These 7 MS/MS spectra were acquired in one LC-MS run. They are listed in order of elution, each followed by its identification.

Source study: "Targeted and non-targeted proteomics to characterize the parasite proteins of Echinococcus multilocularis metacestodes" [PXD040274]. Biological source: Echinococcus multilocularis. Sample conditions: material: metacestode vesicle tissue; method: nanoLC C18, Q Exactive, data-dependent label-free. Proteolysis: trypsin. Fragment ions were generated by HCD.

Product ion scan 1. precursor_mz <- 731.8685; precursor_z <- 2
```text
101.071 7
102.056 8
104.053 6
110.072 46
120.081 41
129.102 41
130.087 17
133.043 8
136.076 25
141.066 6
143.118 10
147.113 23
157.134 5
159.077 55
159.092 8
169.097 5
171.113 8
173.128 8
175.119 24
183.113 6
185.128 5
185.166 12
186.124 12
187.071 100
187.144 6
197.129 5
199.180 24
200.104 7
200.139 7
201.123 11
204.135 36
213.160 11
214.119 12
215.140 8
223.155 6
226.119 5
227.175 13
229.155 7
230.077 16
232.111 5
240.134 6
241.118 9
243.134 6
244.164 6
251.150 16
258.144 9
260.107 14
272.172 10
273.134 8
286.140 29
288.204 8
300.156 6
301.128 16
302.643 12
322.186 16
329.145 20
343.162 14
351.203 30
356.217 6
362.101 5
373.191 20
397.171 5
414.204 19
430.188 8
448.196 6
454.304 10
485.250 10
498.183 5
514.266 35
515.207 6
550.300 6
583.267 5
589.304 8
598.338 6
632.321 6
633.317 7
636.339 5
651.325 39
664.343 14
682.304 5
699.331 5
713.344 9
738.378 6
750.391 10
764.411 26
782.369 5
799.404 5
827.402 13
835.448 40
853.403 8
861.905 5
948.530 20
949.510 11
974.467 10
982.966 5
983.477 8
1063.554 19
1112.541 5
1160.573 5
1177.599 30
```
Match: DAVNDLALHYFGK
Match confidence: near certain, 99%
Annotated peaks:
147.113 → y(1) +K
204.135 → y(2) +G
351.203 → y(3) +F
514.266 → y(4) +Y
651.325 → y(5) +H
764.411 → y(6) +L
835.448 → y(7) +A
948.530 → y(8) +L
1063.554 → y(9) +D
1177.599 → y(10) +N
589.304 → y(10)^2
187.071 → b(2) +DA
286.140 → b(3) +V
515.207 → b(5) +ND
699.331 → b(7) +LA
1112.541 → b(10) +LHY
129.102 → y(1)-H2O
130.087 → y(1)-NH3
186.124 → y(2)-H2O
1160.573 → y(10)-NH3
498.183 → b(5)-NH3
682.304 → b(7)-NH3
159.077 → a(2)
258.144 → a(3)
143.118 → AV-CO internal
157.134 → LA-CO internal
171.113 → AV internal
185.128 → LA internal
214.119 → VN internal
223.155 → LH-CO internal
230.077 → ND internal
251.150 → LH internal
273.134 → HY-CO internal
300.156 → DLA internal
301.128 → HY internal
322.186 → ALH internal
329.145 → VND internal
343.162 → NDL internal
448.196 → HYF internal
485.250 → ALHY internal
110.072 → immonium H
120.081 → immonium F
136.076 → immonium Y

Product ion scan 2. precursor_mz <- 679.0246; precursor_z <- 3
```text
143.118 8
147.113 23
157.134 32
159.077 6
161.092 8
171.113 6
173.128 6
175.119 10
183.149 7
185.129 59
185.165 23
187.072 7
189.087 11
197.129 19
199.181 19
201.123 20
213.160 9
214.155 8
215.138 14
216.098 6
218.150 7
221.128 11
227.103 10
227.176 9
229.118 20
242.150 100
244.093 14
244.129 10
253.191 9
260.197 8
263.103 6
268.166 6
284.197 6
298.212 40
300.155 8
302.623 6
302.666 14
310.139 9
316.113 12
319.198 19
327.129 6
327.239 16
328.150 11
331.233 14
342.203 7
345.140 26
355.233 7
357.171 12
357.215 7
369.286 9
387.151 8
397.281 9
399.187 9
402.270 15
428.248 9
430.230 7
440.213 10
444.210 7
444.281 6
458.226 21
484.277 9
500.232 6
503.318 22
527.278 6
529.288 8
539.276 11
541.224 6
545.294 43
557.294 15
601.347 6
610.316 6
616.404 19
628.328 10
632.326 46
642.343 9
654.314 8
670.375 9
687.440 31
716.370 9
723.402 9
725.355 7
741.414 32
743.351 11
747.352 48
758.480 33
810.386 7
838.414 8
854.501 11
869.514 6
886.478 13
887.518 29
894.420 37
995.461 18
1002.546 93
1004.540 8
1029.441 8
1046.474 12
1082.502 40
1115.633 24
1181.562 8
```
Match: LALVTGGEIVSTFDSPETAK
Match confidence: near certain, 99%
Annotated peaks:
147.113 → y(1) +K
218.150 → y(2) +A
319.198 → y(3) +T
545.294 → y(5) +PE
632.326 → y(6) +S
747.352 → y(7) +D
894.420 → y(8) +F
995.461 → y(9) +T
1082.502 → y(10) +S
1181.562 → y(11) +V
185.129 → b(2) +LA
298.212 → b(3) +L
397.281 → b(4) +V
741.414 → b(8)
854.501 → b(9) +I
201.123 → y(2)-NH3
430.230 → y(4)-H2O
527.278 → y(5)-H2O
723.402 → b(8)-H2O
157.134 → a(2)
369.286 → a(4)
216.098 → TGG internal
244.093 → GGE internal
284.197 → ALV internal
300.155 → GEI internal
310.139 → PET-H2O internal
328.150 → PET internal
342.203 → EIV internal
345.140 → TGGE internal
399.187 → PETA internal

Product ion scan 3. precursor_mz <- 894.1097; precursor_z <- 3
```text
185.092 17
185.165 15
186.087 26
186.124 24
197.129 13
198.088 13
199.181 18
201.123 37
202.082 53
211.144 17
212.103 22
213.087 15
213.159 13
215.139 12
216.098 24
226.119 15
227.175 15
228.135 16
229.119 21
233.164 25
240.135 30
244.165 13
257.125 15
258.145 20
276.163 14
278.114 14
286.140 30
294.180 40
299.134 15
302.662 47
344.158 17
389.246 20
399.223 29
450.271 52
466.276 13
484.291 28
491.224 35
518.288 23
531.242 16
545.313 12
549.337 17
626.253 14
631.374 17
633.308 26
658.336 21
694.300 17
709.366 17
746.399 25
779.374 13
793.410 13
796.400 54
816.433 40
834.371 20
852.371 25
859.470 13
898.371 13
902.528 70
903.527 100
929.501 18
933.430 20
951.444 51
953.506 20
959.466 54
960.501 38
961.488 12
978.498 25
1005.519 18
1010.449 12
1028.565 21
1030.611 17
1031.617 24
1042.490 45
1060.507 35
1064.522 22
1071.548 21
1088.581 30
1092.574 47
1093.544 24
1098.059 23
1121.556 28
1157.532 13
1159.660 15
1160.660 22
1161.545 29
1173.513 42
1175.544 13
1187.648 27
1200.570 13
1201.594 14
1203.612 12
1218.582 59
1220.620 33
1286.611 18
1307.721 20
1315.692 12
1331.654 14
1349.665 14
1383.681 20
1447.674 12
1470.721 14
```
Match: SGKEEYGTVIGIDLGTTYSC(+57.02)VGVFK
Match confidence: near certain, 99%
Annotated peaks:
294.180 → y(2) +FK
197.129 → y(3)^2 +V
450.271 → y(4) +G
549.337 → y(5) +V
709.366 → y(6) +C(+57.02)
796.400 → y(7) +S
959.466 → y(8) +Y
1060.507 → y(9) +T
1161.545 → y(10) +T
1218.582 → y(11) +G
1331.654 → y(12) +L
531.242 → b(5)
694.300 → b(6) +Y
852.371 → b(8) +GT
951.444 → b(9) +V
1064.522 → b(10) +I
1121.556 → b(11) +G
1349.665 → b(13) +ID
779.374 → y(7)-NH3
1042.490 → y(9)-H2O
1200.570 → y(11)-H2O
834.371 → b(8)-H2O
933.430 → b(9)-H2O
1093.544 → a(11)
240.135 → GTV-H2O internal
258.145 → GTV internal
286.140 → GID internal
399.223 → IGID internal

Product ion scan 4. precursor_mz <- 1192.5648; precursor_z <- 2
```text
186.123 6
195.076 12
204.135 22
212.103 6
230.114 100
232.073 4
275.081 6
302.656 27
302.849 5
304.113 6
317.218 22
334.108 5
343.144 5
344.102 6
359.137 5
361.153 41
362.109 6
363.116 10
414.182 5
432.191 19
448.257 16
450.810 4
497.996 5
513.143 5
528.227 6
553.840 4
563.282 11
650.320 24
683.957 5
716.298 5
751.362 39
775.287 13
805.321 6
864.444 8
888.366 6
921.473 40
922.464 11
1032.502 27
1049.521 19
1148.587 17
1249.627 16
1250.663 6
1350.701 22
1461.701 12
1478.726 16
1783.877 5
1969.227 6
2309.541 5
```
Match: TQMAC(+57.02)GGSIQTTVQGLTSDMLGK
Match confidence: near certain, 99%
Annotated peaks:
204.135 → y(2) +GK
317.218 → y(3) +L
448.257 → y(4) +M
563.282 → y(5) +D
650.320 → y(6) +S
751.362 → y(7) +T
864.444 → y(8) +L
921.473 → y(9) +G
1049.521 → y(10) +Q
1148.587 → y(11) +V
1249.627 → y(12) +T
1350.701 → y(13) +T
1478.726 → y(14) +Q
230.114 → b(2) +TQ
361.153 → b(3) +M
432.191 → b(4) +A
186.123 → y(2)-H2O
1032.502 → y(10)-NH3
1461.701 → y(14)-NH3
212.103 → b(2)-H2O
343.144 → b(3)-H2O
414.182 → b(4)-H2O
775.287 → b(8)-H2O
888.366 → b(9)-H2O
232.073 → AC(+57.02) internal
275.081 → C(+57.02)GG internal
304.113 → TSD internal
334.108 → SDM internal
362.109 → C(+57.02)GGS internal
363.116 → MAC(+57.02) internal

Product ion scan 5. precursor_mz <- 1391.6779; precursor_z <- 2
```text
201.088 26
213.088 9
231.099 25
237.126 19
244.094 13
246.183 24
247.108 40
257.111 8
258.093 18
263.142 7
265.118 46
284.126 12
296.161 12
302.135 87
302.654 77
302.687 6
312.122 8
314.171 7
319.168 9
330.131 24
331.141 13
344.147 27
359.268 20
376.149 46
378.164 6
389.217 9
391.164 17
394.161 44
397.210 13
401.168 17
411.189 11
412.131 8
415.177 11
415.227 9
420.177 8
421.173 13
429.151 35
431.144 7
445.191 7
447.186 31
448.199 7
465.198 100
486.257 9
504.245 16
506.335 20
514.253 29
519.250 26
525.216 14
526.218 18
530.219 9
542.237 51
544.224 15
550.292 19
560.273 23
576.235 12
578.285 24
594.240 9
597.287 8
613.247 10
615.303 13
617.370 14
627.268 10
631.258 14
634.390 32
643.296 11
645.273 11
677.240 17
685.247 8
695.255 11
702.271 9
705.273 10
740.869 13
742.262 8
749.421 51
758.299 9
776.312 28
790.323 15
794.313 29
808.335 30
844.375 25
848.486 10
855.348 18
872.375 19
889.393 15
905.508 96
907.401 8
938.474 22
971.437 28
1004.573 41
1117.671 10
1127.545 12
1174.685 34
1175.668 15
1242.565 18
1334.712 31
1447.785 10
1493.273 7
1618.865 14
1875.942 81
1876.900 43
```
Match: YTEAIDDVPC(+57.02)GNIC(+57.02)GLVGVDQFLVK
Match confidence: near certain, 99%
Annotated peaks:
246.183 → y(2) +VK
359.268 → y(3) +L
506.335 → y(4) +F
634.390 → y(5) +Q
749.421 → y(6) +D
848.486 → y(7) +V
905.508 → y(8) +G
1004.573 → y(9) +V
1117.671 → y(10) +L
1174.685 → y(11) +G
1334.712 → y(12) +C(+57.02)
1447.785 → y(13) +I
1618.865 → y(15) +GN
1875.942 → y(17) +PC(+57.02)
938.474 → y(17)^2
265.118 → b(2) +YT
394.161 → b(3) +E
465.198 → b(4) +A
578.285 → b(5) +I
808.335 → b(7) +DD
907.401 → b(8) +V
617.370 → y(5)-NH3
247.108 → b(2)-H2O
376.149 → b(3)-H2O
447.186 → b(4)-H2O
560.273 → b(5)-H2O
790.323 → b(7)-H2O
889.393 → b(8)-H2O
237.126 → a(2)
201.088 → EA internal
213.088 → TE-H2O internal
231.099 → TE internal
244.094 → DQ internal
258.093 → PC(+57.02) internal
284.126 → TEA-H2O internal
296.161 → EAI-H2O internal
302.135 → TEA internal
314.171 → EAI internal
330.131 → DDV internal
331.141 → IC(+57.02)G internal
344.147 → IDD internal
389.217 → QFL internal
391.164 → DQF internal
429.151 → PC(+57.02)GN internal
504.245 → DQFL internal
542.237 → PC(+57.02)GNI internal
702.271 → PC(+57.02)GNIC(+57.02) internal

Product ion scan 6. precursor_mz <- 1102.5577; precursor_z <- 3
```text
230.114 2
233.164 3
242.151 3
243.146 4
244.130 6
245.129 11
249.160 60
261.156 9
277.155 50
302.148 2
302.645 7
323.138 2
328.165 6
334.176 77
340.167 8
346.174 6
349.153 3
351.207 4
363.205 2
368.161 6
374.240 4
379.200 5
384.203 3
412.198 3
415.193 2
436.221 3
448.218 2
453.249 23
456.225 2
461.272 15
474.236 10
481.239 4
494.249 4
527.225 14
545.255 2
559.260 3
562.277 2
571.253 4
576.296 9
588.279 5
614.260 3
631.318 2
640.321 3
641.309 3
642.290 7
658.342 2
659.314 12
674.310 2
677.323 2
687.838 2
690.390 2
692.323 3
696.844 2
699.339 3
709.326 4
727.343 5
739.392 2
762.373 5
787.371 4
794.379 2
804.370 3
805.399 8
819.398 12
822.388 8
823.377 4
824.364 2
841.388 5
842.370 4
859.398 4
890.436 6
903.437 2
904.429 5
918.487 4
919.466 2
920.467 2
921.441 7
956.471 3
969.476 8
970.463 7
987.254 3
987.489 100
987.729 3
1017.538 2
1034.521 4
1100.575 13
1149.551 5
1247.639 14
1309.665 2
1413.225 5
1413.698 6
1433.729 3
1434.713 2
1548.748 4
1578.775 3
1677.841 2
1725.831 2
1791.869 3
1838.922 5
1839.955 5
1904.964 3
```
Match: IYGFPFTQNAYVIDKDSVFIPAGWDSLNK
Match confidence: near certain, 99%
Annotated peaks:
261.156 → y(2) +NK
374.240 → y(3) +L
461.272 → y(4) +S
576.296 → y(5) +D
762.373 → y(6) +W
819.398 → y(7) +G
890.436 → y(8) +A
987.489 → y(9) +P
494.249 → y(9)^2
1100.575 → y(10) +I
1247.639 → y(11) +F
1433.729 → y(13) +SV
1791.869 → y(16) +DKD
1904.964 → y(17) +I
1413.225 → y(25)^2
277.155 → b(2) +IY
334.176 → b(3) +G
481.239 → b(4) +F
243.146 → y(2)-H2O
244.130 → y(2)-NH3
969.476 → y(9)-H2O
970.463 → y(9)-NH3
249.160 → a(2)
453.249 → a(4)
230.114 → TQ internal
245.129 → FP internal
302.148 → GFP internal
328.165 → PFT-H2O internal
346.174 → PFT internal
349.153 → NAY internal
368.161 → YGF internal
412.198 → PAGW internal
415.193 → TQNA internal
448.218 → NAYV internal
474.236 → PFTQ internal
527.225 → PAGWD internal
588.279 → PFTQN internal
614.260 → PAGWDS internal
659.314 → PFTQNA internal

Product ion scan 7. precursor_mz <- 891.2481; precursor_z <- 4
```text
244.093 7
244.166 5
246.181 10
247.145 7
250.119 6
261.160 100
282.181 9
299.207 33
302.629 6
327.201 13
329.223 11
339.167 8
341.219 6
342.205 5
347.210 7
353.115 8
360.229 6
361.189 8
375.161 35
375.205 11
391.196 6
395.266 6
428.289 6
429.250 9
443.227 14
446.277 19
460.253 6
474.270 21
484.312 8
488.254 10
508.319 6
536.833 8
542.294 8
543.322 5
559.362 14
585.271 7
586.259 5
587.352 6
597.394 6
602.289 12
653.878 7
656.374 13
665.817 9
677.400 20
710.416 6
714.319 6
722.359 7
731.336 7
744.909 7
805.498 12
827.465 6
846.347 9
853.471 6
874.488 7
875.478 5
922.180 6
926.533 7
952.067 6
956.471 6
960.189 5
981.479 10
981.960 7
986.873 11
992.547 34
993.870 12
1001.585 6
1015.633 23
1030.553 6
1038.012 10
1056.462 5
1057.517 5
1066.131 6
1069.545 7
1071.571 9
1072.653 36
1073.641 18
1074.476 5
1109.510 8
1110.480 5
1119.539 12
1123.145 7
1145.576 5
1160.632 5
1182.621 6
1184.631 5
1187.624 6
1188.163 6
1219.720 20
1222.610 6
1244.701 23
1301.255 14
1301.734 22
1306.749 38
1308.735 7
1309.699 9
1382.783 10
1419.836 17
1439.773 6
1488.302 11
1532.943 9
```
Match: IFVGGLPNYLNEDQVKELLLSFGPLKGFNLVK
Match confidence: near certain, 99%
Annotated peaks:
246.181 → y(2) +VK
677.400 → y(6)
805.498 → y(7) +K
1015.633 → y(9) +PL
508.319 → y(9)^2
1072.653 → y(10) +G
536.833 → y(10)^2
1219.720 → y(11) +F
1306.749 → y(12) +S
653.878 → y(12)^2
1419.836 → y(13) +L
710.416 → y(13)^2
1532.943 → y(14) +L
952.067 → y(17)^2 +KEL
1123.145 → y(20)^2 +DQV
1244.701 → y(22)^2 +NE
1301.255 → y(23)^2 +L
1382.783 → y(24)^2 +Y
922.180 → y(24)^3
1439.773 → y(25)^2 +N
960.189 → y(25)^3
1488.302 → y(26)^2 +P
992.547 → y(26)^3
261.160 → b(2) +IF
360.229 → b(3) +V
474.270 → b(5) +GG
587.352 → b(6) +L
1030.553 → b(28)^3
446.277 → a(5)
559.362 → a(6)
244.093 → NE internal
247.145 → FV internal
299.207 → LKG internal
327.201 → NLV internal
361.189 → FVGG internal
375.205 → FNL internal
391.196 → NYL internal
484.312 → KELL internal
488.254 → LPNY internal
602.289 → PNYLN internal
731.336 → PNYLNE internal